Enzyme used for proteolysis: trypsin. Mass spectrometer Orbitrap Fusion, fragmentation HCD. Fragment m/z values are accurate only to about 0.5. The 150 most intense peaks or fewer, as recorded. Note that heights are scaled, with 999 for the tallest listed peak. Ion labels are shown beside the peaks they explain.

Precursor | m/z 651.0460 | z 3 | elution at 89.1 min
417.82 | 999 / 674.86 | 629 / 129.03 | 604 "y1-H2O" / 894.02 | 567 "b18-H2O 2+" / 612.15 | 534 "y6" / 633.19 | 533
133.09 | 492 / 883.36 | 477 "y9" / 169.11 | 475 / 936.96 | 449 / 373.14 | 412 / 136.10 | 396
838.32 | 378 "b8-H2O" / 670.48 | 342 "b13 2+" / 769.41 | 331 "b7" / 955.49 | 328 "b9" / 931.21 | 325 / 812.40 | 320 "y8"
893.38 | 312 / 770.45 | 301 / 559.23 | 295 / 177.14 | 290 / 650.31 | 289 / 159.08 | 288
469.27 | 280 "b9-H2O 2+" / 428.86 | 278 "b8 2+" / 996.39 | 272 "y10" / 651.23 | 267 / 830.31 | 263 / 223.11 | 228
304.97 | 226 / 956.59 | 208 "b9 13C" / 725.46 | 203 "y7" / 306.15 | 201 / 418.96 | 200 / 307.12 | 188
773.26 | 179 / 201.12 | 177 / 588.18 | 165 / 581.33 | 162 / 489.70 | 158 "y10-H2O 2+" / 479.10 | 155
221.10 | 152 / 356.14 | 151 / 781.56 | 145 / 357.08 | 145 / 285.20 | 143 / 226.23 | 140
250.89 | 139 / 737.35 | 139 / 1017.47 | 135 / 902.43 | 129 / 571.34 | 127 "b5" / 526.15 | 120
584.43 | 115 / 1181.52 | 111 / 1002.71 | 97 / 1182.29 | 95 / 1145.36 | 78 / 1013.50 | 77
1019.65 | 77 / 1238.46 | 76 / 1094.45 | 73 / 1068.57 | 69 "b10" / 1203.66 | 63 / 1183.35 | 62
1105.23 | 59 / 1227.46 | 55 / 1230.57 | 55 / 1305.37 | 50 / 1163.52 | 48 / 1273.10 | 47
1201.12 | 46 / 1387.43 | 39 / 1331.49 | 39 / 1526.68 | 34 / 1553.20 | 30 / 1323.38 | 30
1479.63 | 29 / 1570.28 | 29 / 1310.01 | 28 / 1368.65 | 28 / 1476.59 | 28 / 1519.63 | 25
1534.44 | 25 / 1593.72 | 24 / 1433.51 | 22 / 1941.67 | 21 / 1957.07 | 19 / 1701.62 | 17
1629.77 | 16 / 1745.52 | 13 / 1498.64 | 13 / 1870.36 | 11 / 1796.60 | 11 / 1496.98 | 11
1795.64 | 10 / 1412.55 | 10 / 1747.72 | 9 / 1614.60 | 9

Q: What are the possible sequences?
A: KVDVEVVSVLASLGATVHK, 99%

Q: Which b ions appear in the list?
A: b5, b7, b8, b9, b10 and b13.

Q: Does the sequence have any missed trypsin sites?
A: 1, namely after K1.

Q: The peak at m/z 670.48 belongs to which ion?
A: Ion: b13 2+. m/z: 670.48. Corresponds to the first 13 residues (KVDVEVVSVLASL), charge 2+.

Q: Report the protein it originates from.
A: Adenylosuccinate lyase (adsl.L, Q7ZY16), residues 265 to 283 (not unique: other genes encoding it, 1).